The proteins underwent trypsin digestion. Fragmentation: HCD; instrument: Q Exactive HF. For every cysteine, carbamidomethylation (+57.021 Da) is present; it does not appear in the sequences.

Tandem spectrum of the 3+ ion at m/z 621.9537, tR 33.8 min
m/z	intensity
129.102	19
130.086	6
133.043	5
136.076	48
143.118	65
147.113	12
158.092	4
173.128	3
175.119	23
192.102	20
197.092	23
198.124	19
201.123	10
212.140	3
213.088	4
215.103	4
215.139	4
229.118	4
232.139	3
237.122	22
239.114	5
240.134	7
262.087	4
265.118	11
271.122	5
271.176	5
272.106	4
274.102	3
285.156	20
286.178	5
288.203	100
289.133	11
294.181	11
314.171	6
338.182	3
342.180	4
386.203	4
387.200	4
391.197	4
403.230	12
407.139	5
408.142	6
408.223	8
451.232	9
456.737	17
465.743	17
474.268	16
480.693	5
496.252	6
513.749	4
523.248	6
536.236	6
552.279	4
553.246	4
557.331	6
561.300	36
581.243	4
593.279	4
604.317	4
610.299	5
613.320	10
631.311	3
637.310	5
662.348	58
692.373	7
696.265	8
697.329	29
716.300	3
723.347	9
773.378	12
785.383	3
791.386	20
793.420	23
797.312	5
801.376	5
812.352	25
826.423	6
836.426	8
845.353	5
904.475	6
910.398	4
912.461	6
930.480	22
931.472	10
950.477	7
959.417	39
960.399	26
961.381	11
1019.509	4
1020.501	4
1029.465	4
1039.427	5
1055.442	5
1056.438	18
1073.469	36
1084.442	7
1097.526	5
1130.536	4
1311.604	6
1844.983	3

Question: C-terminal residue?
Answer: Arginine [R].

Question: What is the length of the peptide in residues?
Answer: Number of residues: 15.

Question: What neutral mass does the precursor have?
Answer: Mass (neutral) 1862.839 Da, computed as (m/z − 1.00728) × 3.

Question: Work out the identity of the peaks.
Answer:
y1 +R 175.119
y2 +L 288.203
y3 +D 403.230
y4 +A 474.268
y5 +S 561.300
y6 +T 662.348
y7 +E 791.386
y8 +L 904.475
y9 +D 1019.509
y11 +YE 1311.604
b2 +YT 265.118
b4 +CK 553.246
b6 +YE 845.353
b7 2+ +D 480.693
b8 +L 1073.469
y1-NH3 158.092
y2-NH3 271.176
y3-NH3 386.203
y7-H2O 773.378
y10-H2O 1130.536
b3-H2O 407.139
b8-H2O 1055.442
b8-NH3 1056.438
a2 237.122
internal-DL-CO 201.123
internal-DL 229.118
internal-TC 262.087
internal-SAD 274.102
internal-CK 289.133
internal-YED 408.142
internal-KYED 536.236
internal-CKYE 581.243
Imm-C(cam) 133.043
Imm-Y 136.076

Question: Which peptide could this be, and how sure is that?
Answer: YTCKYEDLETSADLR - very high